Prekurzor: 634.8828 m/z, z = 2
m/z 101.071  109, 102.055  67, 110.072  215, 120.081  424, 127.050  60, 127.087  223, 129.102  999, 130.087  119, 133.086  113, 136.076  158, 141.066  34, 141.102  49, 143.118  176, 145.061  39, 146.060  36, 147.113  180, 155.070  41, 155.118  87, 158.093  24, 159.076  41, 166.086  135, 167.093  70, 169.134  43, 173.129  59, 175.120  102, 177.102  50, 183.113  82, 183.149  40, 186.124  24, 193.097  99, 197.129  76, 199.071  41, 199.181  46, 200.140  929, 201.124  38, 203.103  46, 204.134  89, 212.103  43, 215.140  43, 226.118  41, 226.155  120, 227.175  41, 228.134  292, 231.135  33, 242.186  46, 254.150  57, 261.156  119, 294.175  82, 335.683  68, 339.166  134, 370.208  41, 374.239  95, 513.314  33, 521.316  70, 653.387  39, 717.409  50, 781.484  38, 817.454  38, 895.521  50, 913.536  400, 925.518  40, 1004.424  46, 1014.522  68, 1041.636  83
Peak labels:
- 147.113: y1
- 204.134: y2
- 261.156: y3
- 374.239: y4
- 717.409: y7
- 913.536: y9
- 1041.636: y10
- 521.316: y10++
- 228.134: b2
- 895.521: b8
- 129.102: y1-H2O
- 130.087: y1-NH3
- 186.124: y2-H2O
- 200.140: a2
- 653.387: int. PVTLEL
- 102.055: E immonium
Match: (+57.02)-GIKPVTLELGGK
Probability correct: 0.70
Also possible: none of these [0.30]

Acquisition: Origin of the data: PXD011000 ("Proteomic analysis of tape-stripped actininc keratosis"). Organism(s): Homo sapiens. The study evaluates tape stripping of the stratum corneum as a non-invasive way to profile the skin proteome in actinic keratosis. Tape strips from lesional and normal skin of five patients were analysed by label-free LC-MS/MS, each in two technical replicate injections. Sample details: material: skin stratum corneum (tape strip); clinical group: actinic keratosis lesion. Proteins were proteolysed with trypsin. Spectra were acquired by HCD fragmentation; the instrument was Q Exactive.